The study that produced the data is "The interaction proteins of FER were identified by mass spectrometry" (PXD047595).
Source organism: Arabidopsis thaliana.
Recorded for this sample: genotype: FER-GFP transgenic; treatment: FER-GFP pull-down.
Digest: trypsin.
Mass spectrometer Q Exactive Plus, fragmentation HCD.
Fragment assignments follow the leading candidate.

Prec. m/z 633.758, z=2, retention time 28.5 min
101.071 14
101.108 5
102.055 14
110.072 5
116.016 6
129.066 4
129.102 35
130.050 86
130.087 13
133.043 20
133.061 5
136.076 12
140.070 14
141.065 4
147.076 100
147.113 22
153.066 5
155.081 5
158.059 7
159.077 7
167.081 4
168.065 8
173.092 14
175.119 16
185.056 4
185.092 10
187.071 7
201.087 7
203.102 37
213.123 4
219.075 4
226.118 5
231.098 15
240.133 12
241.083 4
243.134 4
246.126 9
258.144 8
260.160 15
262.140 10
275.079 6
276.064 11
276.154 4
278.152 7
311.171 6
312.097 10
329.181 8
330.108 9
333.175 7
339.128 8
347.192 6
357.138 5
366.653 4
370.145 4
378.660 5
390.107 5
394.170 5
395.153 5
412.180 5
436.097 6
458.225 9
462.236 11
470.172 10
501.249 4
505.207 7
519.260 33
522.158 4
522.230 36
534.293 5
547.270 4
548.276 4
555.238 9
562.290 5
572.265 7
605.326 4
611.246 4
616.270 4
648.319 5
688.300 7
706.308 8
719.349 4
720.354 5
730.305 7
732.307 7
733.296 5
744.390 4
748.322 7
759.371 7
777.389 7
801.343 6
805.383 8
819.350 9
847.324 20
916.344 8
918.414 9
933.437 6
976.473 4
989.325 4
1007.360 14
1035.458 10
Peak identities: 147.076 is y1, 260.160 is y2, 258.144 is b2, 329.181 is b3, 458.225 is b4, 572.265 is b5, 732.307 is b6, 366.653 is b6^2, 847.324 is b7, 1007.360 is b8, 129.066 is y1-18, 130.050 is y1-17, 243.134 is y2-17, 240.133 is b2-18, 311.171 is b3-18, 555.238 is b5-17, 101.108 is a1, 390.107 is internal NC[+57.0215]D, 436.097 is internal C[+57.0215]DC[+57.0215], 101.071 is Imm-Q, 102.055 is Imm-E, 133.043 is Imm-C(cam)
ID: KEAENC[+57.0215]DC[+57.0215]LQ (almost certain)
Molecular formula: C48H79N15O21S2
Explained intensity: 36%
Cleavages seen: 8 of 9
Precursor neutral mass: 1265.501 Da